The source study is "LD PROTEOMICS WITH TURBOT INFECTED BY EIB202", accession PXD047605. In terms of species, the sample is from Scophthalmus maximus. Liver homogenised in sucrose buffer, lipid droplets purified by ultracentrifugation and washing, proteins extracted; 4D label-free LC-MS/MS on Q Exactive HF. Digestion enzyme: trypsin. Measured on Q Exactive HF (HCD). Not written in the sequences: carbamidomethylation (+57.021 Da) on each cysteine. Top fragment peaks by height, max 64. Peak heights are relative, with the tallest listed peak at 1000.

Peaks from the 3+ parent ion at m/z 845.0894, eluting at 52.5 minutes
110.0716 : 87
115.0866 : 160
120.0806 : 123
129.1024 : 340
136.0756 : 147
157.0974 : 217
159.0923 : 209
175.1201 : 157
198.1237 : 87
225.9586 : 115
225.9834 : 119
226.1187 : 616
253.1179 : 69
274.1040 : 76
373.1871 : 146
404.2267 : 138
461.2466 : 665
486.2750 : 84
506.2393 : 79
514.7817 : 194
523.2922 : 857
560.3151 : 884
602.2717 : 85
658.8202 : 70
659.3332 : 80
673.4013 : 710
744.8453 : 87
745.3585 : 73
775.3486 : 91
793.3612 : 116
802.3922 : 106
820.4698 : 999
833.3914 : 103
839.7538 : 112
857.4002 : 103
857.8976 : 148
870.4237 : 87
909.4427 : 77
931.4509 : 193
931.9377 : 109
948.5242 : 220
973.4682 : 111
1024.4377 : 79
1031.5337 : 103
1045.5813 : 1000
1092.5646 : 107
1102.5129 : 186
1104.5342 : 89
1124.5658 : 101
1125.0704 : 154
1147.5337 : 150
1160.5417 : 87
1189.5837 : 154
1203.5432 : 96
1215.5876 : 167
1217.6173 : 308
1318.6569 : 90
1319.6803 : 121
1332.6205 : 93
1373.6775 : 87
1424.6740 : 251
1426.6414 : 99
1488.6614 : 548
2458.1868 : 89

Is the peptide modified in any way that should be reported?
The answer is yes: oxidation on M5.

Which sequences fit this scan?
GVEWM[Oxidation]RPTELTGDPQFIVGGATR
Confidence: confident
Alternatives: none close

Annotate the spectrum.
120.08 [immonium F]; 129.10 [a2]; 157.10 [b2]; 159.09 [immonium W]; 175.12 [y1]; 198.12 [PQ-CO internal]; 226.12 [PQ internal]; 274.10 [TGD internal]; 373.19 [PQF internal]; 404.23 [y4]; 461.25 [y5]; 486.28 [PQFI internal]; 514.78 [y10-NH3++]; 523.29 [y10++]; 560.32 [y6]; 658.82 [b11++]; 673.40 [y7]; 744.85 [b13++]; 775.35 [b6]; 793.36 [b14++]; 820.47 [y8]; 857.40 [b15++]; 857.90 [b15++ isotope]; 948.52 [y9]; 973.47 [b8]; 1031.53 [y19++]; 1045.58 [y10]; 1092.56 [y20-CH4SO++]; 1102.51 [b9]; 1124.57 [y20++]; 1125.07 [y20++ isotope]; 1215.59 [b10]; 1217.62 [y12]; 1318.66 [y13]; 1373.68 [b12]; 1488.66 [b13]; 2458.19 [y22-H2O]

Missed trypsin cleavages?
Zero missed sites.